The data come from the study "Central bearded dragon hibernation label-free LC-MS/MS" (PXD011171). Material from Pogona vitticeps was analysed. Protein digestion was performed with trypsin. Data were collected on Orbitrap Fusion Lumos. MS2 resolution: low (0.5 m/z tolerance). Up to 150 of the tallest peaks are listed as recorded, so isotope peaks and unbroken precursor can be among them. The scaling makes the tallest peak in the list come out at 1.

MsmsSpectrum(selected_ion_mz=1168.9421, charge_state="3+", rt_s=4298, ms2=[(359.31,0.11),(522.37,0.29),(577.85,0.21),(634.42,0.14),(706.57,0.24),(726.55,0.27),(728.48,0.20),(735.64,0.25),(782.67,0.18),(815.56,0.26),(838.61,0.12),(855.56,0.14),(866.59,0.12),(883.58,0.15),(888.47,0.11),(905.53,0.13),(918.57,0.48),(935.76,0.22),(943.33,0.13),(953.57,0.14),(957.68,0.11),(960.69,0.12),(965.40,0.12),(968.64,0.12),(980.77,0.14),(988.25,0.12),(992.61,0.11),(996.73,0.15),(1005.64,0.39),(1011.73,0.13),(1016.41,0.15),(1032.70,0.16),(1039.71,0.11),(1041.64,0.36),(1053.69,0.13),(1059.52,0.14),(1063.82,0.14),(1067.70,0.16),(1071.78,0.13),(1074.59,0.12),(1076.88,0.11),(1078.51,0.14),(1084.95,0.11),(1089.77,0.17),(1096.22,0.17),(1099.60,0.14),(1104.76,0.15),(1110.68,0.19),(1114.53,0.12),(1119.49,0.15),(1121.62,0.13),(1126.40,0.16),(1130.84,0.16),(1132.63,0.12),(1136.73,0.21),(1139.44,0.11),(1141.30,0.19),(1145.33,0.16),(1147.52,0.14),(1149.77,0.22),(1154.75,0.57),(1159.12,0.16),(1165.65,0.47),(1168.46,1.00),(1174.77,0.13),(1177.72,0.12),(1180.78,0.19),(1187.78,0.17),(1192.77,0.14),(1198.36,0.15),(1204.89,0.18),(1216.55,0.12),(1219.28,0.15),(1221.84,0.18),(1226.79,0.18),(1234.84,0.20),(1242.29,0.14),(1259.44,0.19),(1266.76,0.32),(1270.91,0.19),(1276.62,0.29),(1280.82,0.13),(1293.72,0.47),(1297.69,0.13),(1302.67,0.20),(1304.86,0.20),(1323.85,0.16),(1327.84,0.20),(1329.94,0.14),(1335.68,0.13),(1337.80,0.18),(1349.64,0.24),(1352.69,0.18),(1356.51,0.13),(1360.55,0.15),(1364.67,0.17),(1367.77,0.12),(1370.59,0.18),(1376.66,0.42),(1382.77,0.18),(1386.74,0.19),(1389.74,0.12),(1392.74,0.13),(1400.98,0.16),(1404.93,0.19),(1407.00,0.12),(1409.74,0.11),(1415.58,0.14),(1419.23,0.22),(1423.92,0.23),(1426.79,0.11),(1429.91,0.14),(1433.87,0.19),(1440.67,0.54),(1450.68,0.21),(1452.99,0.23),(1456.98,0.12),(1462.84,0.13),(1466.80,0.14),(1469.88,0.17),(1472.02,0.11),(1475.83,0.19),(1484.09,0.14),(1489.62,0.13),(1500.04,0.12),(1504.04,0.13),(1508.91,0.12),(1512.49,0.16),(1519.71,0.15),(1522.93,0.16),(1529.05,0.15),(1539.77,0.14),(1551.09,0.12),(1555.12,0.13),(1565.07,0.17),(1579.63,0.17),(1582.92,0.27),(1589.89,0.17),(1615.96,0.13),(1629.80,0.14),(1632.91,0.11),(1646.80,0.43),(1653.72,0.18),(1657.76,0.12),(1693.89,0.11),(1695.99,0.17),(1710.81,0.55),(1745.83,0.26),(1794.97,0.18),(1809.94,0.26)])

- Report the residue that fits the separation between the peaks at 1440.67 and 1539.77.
  They sit 99.10 apart, and that matches valine (V) (residue mass 99.07).

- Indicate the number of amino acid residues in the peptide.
  The peptide has 33 residues.

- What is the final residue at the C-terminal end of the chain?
  Arginine, R.

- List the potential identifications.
  SALSAGKISPEIIDSLIVGNVM[+15.9949]QC[+57.0215]SPDAIYLAR (prob. 99%)

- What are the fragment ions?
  {"359.31": "y3 or b4", "522.37": "y4", "577.85": "b12^2", "634.42": "b13^2", "706.57": "y6", "728.48": "b8", "735.64": "b15^2", "815.56": "b9", "905.53": "y16^2", "918.57": "y8", "1005.64": "y9", "1041.64": "b11", "1136.73": "b12-H2O", "1154.75": "b12", "1165.65": "y10", "1293.72": "y11", "1382.77": "b14", "1426.79": "b28-H2O^2", "1440.67": "y12", "1469.88": "b15", "1539.77": "y13", "1582.92": "b16", "1653.72": "y14", "1693.89": "y15-NH3", "1695.99": "b17", "1710.81": "y15", "1809.94": "y16"}

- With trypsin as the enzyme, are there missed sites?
  No cut occurred after K7, so the count is 1.

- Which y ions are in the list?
  y4, y6, y8, y9, y10, y11, y12, y13, y14, y15 and y16.

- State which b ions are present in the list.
  b8, b9, b11, b12, b13, b14, b15, b16 and b17.

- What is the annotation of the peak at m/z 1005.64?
  The ion y9 accounts for m/z 1005.64: the last 9 residues (SPDAIYLAR), charge 1+.